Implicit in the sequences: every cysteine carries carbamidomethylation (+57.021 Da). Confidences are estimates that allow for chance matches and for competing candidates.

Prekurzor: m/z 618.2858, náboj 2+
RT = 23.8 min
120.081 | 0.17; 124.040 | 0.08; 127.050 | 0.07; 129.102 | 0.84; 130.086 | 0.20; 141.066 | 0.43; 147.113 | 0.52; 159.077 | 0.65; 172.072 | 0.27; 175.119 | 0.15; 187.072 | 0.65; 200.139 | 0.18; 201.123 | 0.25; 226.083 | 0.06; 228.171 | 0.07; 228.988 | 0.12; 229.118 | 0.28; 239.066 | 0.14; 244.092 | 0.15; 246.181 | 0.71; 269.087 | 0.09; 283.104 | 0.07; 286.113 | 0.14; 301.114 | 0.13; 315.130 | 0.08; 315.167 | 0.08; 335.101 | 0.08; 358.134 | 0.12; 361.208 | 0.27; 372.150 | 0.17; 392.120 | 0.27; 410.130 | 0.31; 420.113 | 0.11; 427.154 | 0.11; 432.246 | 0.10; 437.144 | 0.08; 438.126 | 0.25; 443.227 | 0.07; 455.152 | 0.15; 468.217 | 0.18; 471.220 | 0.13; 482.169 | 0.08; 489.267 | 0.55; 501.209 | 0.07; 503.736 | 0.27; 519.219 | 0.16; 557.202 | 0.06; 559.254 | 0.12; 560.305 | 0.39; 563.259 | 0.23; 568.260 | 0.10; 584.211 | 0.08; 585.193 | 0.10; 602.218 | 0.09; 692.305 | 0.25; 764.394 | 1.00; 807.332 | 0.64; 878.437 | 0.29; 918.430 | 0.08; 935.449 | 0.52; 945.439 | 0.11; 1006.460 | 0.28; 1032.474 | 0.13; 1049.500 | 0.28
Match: GENGNFGAGADVK - very strong
PTMs: none; Molecular formula: C51H78N16O20; Calculated mass: 1234.5578 Da; Precursor mass error: -0.6 ppm; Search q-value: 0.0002; Neutral mass: 1234.557 Da; Order not shown by the fragments: G1-E2, F6-G7
Interpreted peaks:
120.081  imm. F
129.102  y1-H2O
130.086  y1-NH3
147.113  y1
159.077  a2
172.072  internal-NG
187.072  b2
226.083  internal-EN-H2O
228.171  y2-H2O
244.092  internal-EN
246.181  y2
283.104  b3-H2O
286.113  internal-NGN
301.114  b3
315.130  internal-AGAD
358.134  b4
361.208  y3
432.246  y4
455.152  b5-NH3
489.267  y5
560.305  y6
602.218  b6-NH3
764.394  y8
878.437  y9
918.430  y10-NH3
1032.474  y11-NH3
1049.500  y11

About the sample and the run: The sample: organism: Metallosphaera javensis; material: whole cells; treatment: none (host monoculture). Digestion: trypsin. Fragment spectra were generated by HCD and measured on Orbitrap Exploris 480.